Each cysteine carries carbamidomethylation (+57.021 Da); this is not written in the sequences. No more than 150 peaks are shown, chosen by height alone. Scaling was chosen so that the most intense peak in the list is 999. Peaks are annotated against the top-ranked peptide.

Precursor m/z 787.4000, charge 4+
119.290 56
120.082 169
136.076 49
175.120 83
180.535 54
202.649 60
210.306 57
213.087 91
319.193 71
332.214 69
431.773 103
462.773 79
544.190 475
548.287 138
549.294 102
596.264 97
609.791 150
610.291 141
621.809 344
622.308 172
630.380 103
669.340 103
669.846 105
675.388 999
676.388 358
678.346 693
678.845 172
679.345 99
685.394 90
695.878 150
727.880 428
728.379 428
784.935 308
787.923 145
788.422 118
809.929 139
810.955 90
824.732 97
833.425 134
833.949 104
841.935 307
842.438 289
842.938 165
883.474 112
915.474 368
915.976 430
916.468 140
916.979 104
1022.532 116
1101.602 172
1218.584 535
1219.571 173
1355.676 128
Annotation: {"175.120": "y1", "548.287": "y10^2+", "621.809": "y11^2+", "1355.676": "y12", "678.346": "y12^2+", "727.880": "y13^2+", "841.935": "y15^2+", "915.474": "y16^2+", "1022.532": "y18^2+", "824.732": "y22^3+", "675.388": "b5", "1218.584": "b10", "609.791": "b10^2+", "669.340": "y12-H2O^2+", "669.846": "y12-NH3^2+", "833.425": "y15-NH3^2+", "883.474": "y16-CH4SO^2+", "213.087": "internal-PD", "544.190": "internal-PDSED", "120.082": "imm(F)", "136.076": "imm(Y)", "610.291": "b10^2+ isotope", "622.308": "y11^2+ isotope", "676.388": "b5 isotope", "678.845": "y12^2+ isotope", "679.345": "y12^2+ 2nd isotope", "728.379": "y13^2+ isotope", "842.438": "y15^2+ isotope", "842.938": "y15^2+ 2nd isotope", "915.976": "y16^2+ isotope"}
Assignment: LRELYPDSEDVFDIVLM(+15.99)TNNHAQVGVR
Confidence: good
Other contenders: -
Molecular formula: C137H216N38O45S; Calculated monoisotopic mass: 3145.5502 Da; Precursor error: +6.6 ppm; Explained intensity: 75%; Bond coverage: 10 of 26; Species: Homo sapiens; Precursor neutral mass: 3145.571 Da; Order not fixed by the main ion series: L1-Y5, P6-E9, D13-I14, T18-V26

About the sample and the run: Sampled organism(s): Homo sapiens. Enzyme: trypsin. The data were collected using HCD fragmentation.